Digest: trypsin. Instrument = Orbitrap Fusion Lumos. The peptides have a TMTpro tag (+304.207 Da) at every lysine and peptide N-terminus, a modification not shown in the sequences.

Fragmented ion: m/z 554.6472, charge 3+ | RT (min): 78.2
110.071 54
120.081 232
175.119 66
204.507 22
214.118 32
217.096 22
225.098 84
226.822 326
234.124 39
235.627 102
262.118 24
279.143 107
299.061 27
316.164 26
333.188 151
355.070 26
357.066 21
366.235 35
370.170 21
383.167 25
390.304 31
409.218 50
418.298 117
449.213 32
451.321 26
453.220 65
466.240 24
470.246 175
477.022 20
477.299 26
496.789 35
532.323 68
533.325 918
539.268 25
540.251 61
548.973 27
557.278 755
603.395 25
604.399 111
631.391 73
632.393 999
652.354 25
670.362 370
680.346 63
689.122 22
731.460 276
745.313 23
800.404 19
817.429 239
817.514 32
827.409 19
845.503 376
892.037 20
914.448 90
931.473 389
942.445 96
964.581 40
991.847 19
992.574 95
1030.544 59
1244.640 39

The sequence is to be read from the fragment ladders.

The precursor is at m/z 554.6472, its charge is 3+, and its neutral mass is 1660.920 Da.

y ladder (C-terminus first), start = water + proton (19.018):
y1 175.119: +156.101 = R
y3 333.188: +158.069 = a gap (could be A + S, or G + T, in either order)
y4 470.246: +137.058 = H
y5 557.278: +87.032 = S
y6 670.362: +113.084 = L/I
y7 817.429: +147.067 = F
y8 931.473: +114.044 = N
y9 1030.544: +99.071 = V
y11 1244.640: +214.096 = a gap (could be D + V, in either order)
Difference between MH+ and the last y ion: 417.29 = L/I with the terminal +304.21

Reading from the N-terminal end, the b series starts at a proton (1.007):
b1 418.298: +417.291 = L/I with the terminal +304.21
b2 533.325: +115.027 = D
b3 632.393: +99.068 = V
b4 731.460: +99.067 = V
b5 845.503: +114.043 = N
b6 992.574: +147.071 = F

Sequence with mass gaps: LDVVNFLSH<158.069>R. L stands for leucine or isoleucine, which have the same mass.

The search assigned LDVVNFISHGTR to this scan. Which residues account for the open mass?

GT accounts for the 158.069 gap (calc. 158.069).
Peptide mass: 1660.922 Da (calculated).

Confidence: 99%
Peak annotations: 632.393 is b3, 533.325 is b2, 557.278 is y5, 931.473 is y8, 845.503 is b5, 670.362 is y6, 731.460 is b4, 817.429 is y7, 120.081 is imm. F, 470.246 is y4, 333.188 is y3, 418.298 is b1, 604.399 is a3, 279.143 is y5 2+, 235.627 is y4 2+, 992.574 is b6, 914.448 is y8-NH3, 225.098 is int SH, 175.119 is y1, 453.220 is y4-NH3, 540.251 is y5-NH3, 1030.544 is y9, 110.071 is imm. H, 409.218 is y7 2+, 964.581 is a6, 234.124 is int NF-CO, 1244.640 is y11, 214.118 is int VN, 817.514 is a5, 390.304 is a1, 548.973 is p-NH3 3+, 316.164 is y3-NH3, 383.167 is int SHGT, 652.354 is y6-H2O, 539.268 is y5-H2O, 262.118 is int NF, 466.240 is y8 2+, 800.404 is y7-NH3